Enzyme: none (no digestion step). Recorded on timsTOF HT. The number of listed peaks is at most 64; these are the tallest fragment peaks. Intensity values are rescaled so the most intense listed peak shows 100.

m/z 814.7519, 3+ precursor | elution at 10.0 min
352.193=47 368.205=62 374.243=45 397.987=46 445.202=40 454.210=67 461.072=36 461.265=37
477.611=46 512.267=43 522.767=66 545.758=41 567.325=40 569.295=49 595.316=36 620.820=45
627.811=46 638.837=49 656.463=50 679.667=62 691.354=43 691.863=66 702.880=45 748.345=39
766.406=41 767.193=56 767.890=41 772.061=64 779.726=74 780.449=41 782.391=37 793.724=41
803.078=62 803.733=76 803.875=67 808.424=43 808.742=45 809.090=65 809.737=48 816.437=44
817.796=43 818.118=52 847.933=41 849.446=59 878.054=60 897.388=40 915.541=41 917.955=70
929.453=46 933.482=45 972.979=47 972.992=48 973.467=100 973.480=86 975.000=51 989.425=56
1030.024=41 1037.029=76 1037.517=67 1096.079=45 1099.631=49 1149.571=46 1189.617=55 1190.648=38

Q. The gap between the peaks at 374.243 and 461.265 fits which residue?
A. Taking the difference yields 87.022, in agreement with serine (S), residue mass 87.032.

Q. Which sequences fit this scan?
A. GAQLKSYGQQKSQQQSSFSQVK [99%]

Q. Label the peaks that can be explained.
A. 374.243 -> y3, 461.265 -> y4, 782.391 -> y7, 691.354 -> y12(2+), 847.933 -> y15(2+), 929.453 -> y16(2+), 972.979 -> y17(2+), 1037.029 -> y18(2+), 772.061 -> y20(3+), 933.482 -> b9, 1189.617 -> b11, 595.316 -> b11(2+), 638.837 -> b12(2+), 917.955 -> b17(2+), 1149.571 -> y10-NH3, 352.193 -> b4-H2O, 567.325 -> b6-H2O, 522.767 -> b10-NH3(2+), 808.742 -> prec-H2O(3+), 809.090 -> prec-NH3(3+), 973.480 -> y17(2+) M+1